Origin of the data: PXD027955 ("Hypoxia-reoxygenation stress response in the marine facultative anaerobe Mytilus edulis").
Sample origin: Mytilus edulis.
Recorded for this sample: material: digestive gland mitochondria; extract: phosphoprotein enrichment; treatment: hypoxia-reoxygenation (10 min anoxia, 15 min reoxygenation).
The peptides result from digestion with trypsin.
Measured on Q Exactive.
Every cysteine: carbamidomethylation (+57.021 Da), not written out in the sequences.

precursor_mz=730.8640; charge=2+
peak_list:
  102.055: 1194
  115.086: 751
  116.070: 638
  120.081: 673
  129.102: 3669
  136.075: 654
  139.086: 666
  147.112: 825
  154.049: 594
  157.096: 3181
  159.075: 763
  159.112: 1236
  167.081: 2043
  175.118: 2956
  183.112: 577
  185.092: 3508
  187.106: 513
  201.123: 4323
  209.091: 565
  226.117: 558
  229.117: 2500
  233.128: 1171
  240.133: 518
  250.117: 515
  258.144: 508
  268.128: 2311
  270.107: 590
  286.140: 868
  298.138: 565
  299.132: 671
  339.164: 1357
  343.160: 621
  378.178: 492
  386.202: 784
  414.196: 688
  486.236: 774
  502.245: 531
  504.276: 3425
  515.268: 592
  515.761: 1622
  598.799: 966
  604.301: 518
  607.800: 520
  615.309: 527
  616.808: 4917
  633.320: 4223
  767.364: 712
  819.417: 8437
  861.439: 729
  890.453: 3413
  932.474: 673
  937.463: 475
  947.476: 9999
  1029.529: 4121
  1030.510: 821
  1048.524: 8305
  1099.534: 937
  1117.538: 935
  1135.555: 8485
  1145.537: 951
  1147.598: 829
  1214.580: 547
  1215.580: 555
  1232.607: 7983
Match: VEPSTGASVESLER (prob. 99%)
Modifications: none | Formula: C60H101N17O25 | Mass error: -1.4 ppm | Taxon: Mytilus edulis | Precursor neutral mass: 1459.713 Da | Order taken from the database: V1-E2, S8-V9, S11-E13
Fragment assignments: 175.118 y1, 504.276 y4, 633.320 y5, 819.417 y7, 890.453 y8, 947.476 y9, 1048.524 y10, 1135.555 y11, 1232.607 y12, 616.808 y12++, 229.117 b2, 615.309 y5-H2O, 1030.510 y10-H2O, 515.761 y10-H2O++, 1117.538 y11-H2O, 1215.580 y12-NH3, 607.800 y12-H2O++, 201.123 a2, 157.096 PS-CO internal, 159.075 TG internal, 159.112 SV-CO internal, 167.081 PS-H2O internal, 185.092 PS internal, 187.106 SV internal, 240.133 ASV-H2O internal, 258.144 ASV internal, 268.128 PST-H2O internal, 286.140 PST internal, 343.160 PSTG internal, 414.196 PSTGA internal, 102.055 immonium E